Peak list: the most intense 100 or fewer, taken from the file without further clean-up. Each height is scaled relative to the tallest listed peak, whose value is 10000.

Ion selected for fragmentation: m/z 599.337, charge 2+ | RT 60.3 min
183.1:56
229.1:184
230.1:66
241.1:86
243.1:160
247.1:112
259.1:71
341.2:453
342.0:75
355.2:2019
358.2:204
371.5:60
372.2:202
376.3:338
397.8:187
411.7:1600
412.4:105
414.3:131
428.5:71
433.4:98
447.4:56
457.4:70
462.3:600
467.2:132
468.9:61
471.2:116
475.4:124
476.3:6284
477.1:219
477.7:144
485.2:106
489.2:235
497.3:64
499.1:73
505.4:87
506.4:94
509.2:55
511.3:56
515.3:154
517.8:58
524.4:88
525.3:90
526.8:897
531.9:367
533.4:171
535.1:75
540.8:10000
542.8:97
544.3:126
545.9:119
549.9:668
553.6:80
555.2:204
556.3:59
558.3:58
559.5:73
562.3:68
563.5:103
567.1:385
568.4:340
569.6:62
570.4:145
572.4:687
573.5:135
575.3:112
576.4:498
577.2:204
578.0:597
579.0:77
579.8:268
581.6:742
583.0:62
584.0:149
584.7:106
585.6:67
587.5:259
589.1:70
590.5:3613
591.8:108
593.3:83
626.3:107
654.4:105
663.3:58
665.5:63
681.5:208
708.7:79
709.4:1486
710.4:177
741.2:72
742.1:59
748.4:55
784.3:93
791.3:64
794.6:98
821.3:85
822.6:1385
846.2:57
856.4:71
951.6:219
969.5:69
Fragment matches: 376.3 (y3 +EEV); 489.2 (y4 +L); 572.4 (b4); 709.4 (b5 +H); 355.2 (b5^2+); 822.6 (b6 +L); 411.7 (b6^2+); 951.6 (b7 +E); 476.3 (b7^2+); 540.8 (b8^2+ +E); 358.2 (y3-H2O); 681.5 (a5); 590.5 (parent-H2O^2+); 573.5 (b4 iso1); 710.4 (b5 iso1)
Interpretation: [TMT6plex]-ALTGHLEEV
Confidence: confident
Other possibilities: nothing close
PTMs: a TMT 6/10/11-plex tag on the N-terminus; Formula: C50[13C]4H89N12[15N]O17; Monoisotopic mass: 1196.6604 Da; From protein: Annexin A1 (ANXA1, P04083); Species: Homo sapiens

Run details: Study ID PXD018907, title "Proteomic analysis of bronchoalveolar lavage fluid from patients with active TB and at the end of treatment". Species: Homo sapiens. Exploratory study of the host proteome in bronchoalveolar lavage fluid supernatant from tuberculosis patients, comparing active pretreatment TB cases with clinically cured patients at the end of standard 6-month therapy (one of whom later relapsed). All ten patient samples were multiplexed in a single TMT 10-plex set and fractionated into 10 fractions before LC-MS. Sample conditions: material: bronchoalveolar lavage fluid supernatant; mixed groups: active TB pretreatment and end of treatment in one TMT set; extract: albumin and IgG depleted, C18 StageTip fractionated peptides; fraction: fraction 2. The proteins were cleaved with trypsin. Acquisition: CID on Orbitrap Fusion Lumos. The fragment scans are low resolution (about ±0.5 m/z).